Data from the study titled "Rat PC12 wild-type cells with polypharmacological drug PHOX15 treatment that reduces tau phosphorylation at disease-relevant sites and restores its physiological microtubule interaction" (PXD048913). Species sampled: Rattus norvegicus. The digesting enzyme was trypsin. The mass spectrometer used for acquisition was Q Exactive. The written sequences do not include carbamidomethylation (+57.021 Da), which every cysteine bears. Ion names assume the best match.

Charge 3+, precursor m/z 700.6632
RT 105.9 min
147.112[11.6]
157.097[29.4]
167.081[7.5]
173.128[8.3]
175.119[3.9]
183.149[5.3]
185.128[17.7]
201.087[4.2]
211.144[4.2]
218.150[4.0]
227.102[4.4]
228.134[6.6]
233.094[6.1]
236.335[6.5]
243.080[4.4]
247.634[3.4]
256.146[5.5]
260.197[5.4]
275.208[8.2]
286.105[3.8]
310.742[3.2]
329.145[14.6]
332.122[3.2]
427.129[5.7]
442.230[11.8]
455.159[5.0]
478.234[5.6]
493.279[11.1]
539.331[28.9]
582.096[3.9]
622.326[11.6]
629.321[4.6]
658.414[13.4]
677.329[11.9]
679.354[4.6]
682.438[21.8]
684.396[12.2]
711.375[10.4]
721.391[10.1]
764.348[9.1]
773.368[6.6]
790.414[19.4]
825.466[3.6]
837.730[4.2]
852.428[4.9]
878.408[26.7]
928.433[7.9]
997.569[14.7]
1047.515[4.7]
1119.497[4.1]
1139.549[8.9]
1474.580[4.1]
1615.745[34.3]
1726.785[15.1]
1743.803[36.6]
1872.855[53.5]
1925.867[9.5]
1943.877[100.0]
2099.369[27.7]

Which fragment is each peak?
147.112	y1 +K
275.208	y2 +K
493.279	y4 +SM
622.326	y5 +E
721.391	y6 +V
852.428	y7 +M
1615.745	y13
1743.803	y14 +Q
1872.855	y15 +E
1943.877	y16 +A
157.097	b1 +(+43.01)-L
228.134	b2 +A
1119.497	b9
764.348	y12-NH3^2
1726.785	y14-NH3
1925.867	y16-H2O
201.087	int. AE
329.145	int. AEQ

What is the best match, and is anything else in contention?
(+43.01)-LAEQAERYDEMVESMKK (highly likely)

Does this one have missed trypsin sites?
Number missed: 2, directly after R7 and K16.